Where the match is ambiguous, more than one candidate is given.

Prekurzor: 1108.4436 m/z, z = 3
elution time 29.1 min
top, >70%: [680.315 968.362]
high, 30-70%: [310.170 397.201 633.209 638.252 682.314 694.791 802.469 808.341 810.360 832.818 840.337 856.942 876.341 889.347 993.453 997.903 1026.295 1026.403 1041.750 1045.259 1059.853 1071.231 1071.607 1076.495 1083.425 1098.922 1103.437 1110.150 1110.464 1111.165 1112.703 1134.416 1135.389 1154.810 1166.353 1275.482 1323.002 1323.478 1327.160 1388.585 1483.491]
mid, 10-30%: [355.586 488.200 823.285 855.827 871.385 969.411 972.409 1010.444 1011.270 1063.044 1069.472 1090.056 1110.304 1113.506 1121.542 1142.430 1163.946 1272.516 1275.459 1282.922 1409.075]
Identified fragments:
310.17	y2
397.20	y3
680.32	y6
840.34	y7
969.41	y8
968.36	y17(2+)
871.39	b7
638.25	b10(2+)
1388.59	b11
694.79	b11(2+)
1098.92	b18(2+)
1142.43	b19(2+)
1275.48	y22-H2O(2+)
Candidates:
1. LC(cam)RPTQDEC(cam)DLPEYC(cam)DGSSAEC(cam)PADSYK: 0.90
PTMs: carbamidomethylation on C2, carbamidomethylation on C9, carbamidomethylation on C15 and carbamidomethylation on C22
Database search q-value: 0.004
Precursor neutral mass: 3322.309 Da
Termini: one end was not made by the enzyme
Stretches of unproven order: L1-D7, E8-D10, P12-S18, P23-D25, Y27-K28

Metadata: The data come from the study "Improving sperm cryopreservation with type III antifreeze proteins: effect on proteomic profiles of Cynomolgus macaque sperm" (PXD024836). The sample: organism: Macaca fascicularis; material: sperm. The digestion used trypsin. The instrument used was timsTOF Pro.